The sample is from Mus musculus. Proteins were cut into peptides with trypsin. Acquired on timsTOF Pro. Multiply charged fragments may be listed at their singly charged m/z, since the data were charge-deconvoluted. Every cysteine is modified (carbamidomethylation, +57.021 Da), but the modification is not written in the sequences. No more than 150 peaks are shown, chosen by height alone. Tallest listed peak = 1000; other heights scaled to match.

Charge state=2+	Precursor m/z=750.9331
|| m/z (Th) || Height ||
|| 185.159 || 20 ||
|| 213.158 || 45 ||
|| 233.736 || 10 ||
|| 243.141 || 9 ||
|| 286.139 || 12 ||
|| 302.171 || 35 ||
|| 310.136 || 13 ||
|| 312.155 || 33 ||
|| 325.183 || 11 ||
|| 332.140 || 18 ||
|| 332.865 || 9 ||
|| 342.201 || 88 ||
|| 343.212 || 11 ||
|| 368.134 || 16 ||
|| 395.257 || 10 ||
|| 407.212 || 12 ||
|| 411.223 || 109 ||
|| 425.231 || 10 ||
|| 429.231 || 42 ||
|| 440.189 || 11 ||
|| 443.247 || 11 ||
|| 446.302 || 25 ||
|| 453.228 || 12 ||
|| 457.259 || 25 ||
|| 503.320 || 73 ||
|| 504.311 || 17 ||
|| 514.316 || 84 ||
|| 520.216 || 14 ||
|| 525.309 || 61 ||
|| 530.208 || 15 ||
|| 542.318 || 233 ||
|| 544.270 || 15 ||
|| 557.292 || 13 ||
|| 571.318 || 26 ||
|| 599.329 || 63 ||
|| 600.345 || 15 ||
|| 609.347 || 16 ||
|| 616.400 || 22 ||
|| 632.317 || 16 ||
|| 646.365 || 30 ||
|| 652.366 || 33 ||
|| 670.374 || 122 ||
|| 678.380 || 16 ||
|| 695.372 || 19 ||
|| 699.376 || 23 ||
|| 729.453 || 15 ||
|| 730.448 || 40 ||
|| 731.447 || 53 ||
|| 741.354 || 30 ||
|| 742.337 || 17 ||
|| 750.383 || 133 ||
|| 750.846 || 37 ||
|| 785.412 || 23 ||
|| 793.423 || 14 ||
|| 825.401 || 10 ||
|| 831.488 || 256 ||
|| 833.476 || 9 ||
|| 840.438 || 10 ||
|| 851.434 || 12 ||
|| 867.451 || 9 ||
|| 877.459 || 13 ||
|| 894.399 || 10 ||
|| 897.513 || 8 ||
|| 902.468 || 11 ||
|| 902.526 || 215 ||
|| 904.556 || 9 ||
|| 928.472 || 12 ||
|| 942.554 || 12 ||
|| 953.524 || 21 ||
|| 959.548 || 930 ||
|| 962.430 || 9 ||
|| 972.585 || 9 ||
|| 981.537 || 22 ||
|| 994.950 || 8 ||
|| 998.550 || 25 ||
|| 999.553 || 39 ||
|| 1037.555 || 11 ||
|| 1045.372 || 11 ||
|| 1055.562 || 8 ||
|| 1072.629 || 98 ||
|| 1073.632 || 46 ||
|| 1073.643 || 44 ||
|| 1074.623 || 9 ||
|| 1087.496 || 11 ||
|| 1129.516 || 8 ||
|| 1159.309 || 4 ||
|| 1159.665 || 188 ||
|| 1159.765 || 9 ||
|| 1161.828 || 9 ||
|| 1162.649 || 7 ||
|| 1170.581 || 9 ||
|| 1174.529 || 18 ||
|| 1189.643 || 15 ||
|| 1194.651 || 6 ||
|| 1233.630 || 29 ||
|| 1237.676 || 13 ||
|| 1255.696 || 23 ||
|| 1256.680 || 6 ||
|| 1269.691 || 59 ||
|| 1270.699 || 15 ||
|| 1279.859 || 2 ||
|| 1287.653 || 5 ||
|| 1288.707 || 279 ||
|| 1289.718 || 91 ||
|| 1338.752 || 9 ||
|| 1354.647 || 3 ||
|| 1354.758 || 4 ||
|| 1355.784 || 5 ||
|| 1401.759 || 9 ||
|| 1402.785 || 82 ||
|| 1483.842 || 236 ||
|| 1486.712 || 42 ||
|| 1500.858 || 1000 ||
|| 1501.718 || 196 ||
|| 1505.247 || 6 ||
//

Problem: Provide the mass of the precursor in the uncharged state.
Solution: 1499.852 Da [(m/z − 1.00728) × 2].

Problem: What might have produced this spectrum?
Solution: VIESLGATNLGK[Lactyl]VK
P(correct): 85%
Alternative assignments: VIESLGATNLGKVK[Lactyl] - 5%

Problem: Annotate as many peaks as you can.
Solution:
m/z 1500.86: precursor
m/z 959.55: y9
m/z 1288.71: y12
m/z 831.49: y7
m/z 542.32: b5
m/z 902.53: y8
m/z 1159.67: y11
m/z 670.37: b7
m/z 411.22: b4-H2O
m/z 1072.63: y10
m/z 1289.72: y12 M+1
m/z 342.20: b3
m/z 503.32: y4
m/z 599.33: b6
m/z 1073.63: y10 M+1
m/z 213.16: b2
m/z 429.23: b4
m/z 730.45: y6
m/z 652.37: b7-H2O
m/z 446.30: y3
m/z 998.55: b10
m/z 1255.70: b12
m/z 981.54: b10-NH3
m/z 616.40: y5
m/z 1237.68: b12-H2O
m/z 1037.56: b11-H2O
m/z 443.25: y8-NH3^2+
m/z 867.45: b9-H2O
m/z 1055.56: b11
m/z 1354.76: b13

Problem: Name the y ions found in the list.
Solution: y3, y4, y5, y6, y7, y8, y9, y10, y11 and y12.

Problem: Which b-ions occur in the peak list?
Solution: b2, b3, b4, b5, b6, b7, b10, b11, b12 and b13.

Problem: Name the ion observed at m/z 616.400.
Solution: m/z 616.400 is due to y5, that is, the last 5 residues (LGKVK), charge 1+.

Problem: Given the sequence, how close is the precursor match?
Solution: Against the calculated m/z of 750.9352, the error is -2.8 ppm.